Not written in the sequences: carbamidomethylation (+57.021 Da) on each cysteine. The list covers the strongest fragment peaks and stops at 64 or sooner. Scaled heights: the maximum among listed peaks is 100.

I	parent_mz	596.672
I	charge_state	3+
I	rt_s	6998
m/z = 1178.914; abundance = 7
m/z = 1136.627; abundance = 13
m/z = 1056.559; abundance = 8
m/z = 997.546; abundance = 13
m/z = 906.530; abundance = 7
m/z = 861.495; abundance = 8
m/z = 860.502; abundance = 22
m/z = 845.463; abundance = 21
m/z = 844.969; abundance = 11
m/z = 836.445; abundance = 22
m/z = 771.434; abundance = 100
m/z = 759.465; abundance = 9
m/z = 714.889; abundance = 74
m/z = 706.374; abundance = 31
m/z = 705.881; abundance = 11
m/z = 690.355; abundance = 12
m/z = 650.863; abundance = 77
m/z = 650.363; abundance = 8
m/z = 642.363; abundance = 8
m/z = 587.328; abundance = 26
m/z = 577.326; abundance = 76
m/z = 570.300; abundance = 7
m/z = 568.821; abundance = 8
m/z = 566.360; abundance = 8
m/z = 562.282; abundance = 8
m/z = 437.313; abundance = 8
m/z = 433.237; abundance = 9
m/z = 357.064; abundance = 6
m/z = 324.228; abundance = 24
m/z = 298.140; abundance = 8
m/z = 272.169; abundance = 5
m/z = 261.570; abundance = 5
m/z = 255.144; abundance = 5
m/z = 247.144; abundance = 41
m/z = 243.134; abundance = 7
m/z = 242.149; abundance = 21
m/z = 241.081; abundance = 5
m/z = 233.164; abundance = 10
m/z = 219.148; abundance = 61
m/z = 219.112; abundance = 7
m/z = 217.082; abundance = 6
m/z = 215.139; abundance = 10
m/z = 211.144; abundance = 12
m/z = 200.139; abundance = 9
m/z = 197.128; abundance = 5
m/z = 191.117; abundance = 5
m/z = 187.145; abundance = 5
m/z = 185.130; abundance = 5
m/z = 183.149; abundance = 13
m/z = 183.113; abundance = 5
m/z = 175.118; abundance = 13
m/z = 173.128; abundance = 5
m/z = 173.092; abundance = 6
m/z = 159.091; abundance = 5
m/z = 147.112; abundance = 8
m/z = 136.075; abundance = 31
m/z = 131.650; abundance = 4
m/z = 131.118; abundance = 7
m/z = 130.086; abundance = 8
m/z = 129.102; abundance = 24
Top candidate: VFLQFPEALRPAFPR
Assignment confidence: firm, 99%
PTMs: none
Bonds covered: 8 of 14
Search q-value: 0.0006
Source protein: AP3D (MEDL_25984, A0A8S3S041)
Neutral mass: 1786.994 Da
Residues the ladder does not order: P6-R10, P11-F13
Peaks accounted for: y1 (175.118), internal-AL (185.130), internal-AF-CO (191.117), internal-AF (219.112), a2 (219.148), internal-LQ (242.149), b2 (247.144), y2-NH3 (255.144), y2 (272.169), internal-PEA (298.140), y10-NH3^2+ (568.821), y5-NH3 (570.300), y10^2+ (577.326), y5 (587.328), y11^2+ (650.863), y12-H2O^2+ (705.881), y12-NH3^2+ (706.374), y12^2+ (714.889), y13^2+ (771.434), y14-NH3^2+ (836.445), y14^2+ (844.969), y10-NH3 (1136.627)

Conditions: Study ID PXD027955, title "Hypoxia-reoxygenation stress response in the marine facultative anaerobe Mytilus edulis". The sample was taken from Mytilus edulis. Conditions of this sample: material: digestive gland mitochondria; extract: phosphoprotein enrichment; treatment: hypoxia-reoxygenation (10 min anoxia, 15 min reoxygenation). Digestion enzyme: trypsin. Data acquired on Q Exactive.